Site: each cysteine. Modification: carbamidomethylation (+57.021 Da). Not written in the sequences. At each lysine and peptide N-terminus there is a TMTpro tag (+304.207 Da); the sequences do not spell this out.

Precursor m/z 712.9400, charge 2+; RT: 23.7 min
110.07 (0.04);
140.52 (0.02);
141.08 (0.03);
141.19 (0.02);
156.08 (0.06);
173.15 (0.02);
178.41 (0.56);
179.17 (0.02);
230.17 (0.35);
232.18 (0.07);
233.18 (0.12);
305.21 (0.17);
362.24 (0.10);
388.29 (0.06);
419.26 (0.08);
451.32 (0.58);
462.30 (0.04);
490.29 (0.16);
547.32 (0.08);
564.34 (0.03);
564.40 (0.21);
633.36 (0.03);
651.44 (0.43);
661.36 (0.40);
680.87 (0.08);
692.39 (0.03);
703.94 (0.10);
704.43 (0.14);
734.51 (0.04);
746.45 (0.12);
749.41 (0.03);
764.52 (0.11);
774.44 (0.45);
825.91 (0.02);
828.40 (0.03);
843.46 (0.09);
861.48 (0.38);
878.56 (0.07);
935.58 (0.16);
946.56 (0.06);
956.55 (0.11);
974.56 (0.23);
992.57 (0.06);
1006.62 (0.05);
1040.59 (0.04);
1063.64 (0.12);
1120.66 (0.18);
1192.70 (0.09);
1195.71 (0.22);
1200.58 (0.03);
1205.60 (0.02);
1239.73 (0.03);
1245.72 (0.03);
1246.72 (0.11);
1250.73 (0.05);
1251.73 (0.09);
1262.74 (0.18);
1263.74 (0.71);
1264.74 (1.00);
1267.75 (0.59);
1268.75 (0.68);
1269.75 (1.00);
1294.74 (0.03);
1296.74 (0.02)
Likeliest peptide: GGAGNISLK 0.99
Precursor mass error: +0.7 ppm | Explained intensity: 40% | Measured neutral mass: 1423.865 Da | Order not shown by the fragments: none
Peak identities:
110.07 (0.04) (n/a);
140.52 (0.02) (n/a);
141.08 (0.03) (n/a);
141.19 (0.02) (n/a);
156.08 (0.06) (n/a);
173.15 (0.02) (n/a);
178.41 (0.56) (n/a);
179.17 (0.02) (n/a);
230.17 (0.35) (n/a);
232.18 (0.07) (n/a);
233.18 (0.12) (n/a);
305.21 (0.17) (cleaved tag);
362.24 (0.10) (b1);
388.29 (0.06) (n/a);
419.26 (0.08) (b2);
451.32 (0.58) (y1);
462.30 (0.04) (a3);
490.29 (0.16) (b3);
547.32 (0.08) (b4);
564.34 (0.03) (n/a);
564.40 (0.21) (y2);
633.36 (0.03) (a5);
651.44 (0.43) (y3);
661.36 (0.40) (b5);
680.87 (0.08) (n/a);
692.39 (0.03) (n/a);
703.94 (0.10) (p-H2O 2+);
704.43 (0.14) (p-NH3 2+);
734.51 (0.04) (n/a);
746.45 (0.12) (a6);
749.41 (0.03) (n/a);
764.52 (0.11) (y4);
774.44 (0.45) (b6);
825.91 (0.02) (n/a);
828.40 (0.03) (n/a);
843.46 (0.09) (b7-H2O);
861.48 (0.38) (b7);
878.56 (0.07) (y5);
935.58 (0.16) (y6);
946.56 (0.06) (a8);
956.55 (0.11) (b8-H2O);
974.56 (0.23) (b8);
992.57 (0.06) (n/a);
1006.62 (0.05) (y7);
1040.59 (0.04) (n/a);
1063.64 (0.12) (y8);
1120.66 (0.18) (n/a);
1192.70 (0.09) (n/a);
1195.71 (0.22) (n/a);
1200.58 (0.03) (n/a);
1205.60 (0.02) (n/a);
1239.73 (0.03) (n/a);
1245.72 (0.03) (n/a);
1246.72 (0.11) (n/a);
1250.73 (0.05) (n/a);
1251.73 (0.09) (n/a);
1262.74 (0.18) (n/a);
1263.74 (0.71) (n/a);
1264.74 (1.00) (n/a);
1267.75 (0.59) (n/a);
1268.75 (0.68) (n/a);
1269.75 (1.00) (n/a);
1294.74 (0.03) (n/a);
1296.74 (0.02) (n/a)

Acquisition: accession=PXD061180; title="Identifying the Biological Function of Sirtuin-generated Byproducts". The sample analysed here came from Homo sapiens. Experimental condition: strain: HCT116; material: cell lysate; extract: soluble fraction after 48-58 °C heat gradient; multiplexed treatments: water control, O-acetyl-ADP-ribose, ADP-ribose, nicotinamide, NAD, AMP (1 mM each). Protease: trypsin. Acquired on Orbitrap Fusion Lumos with HCD.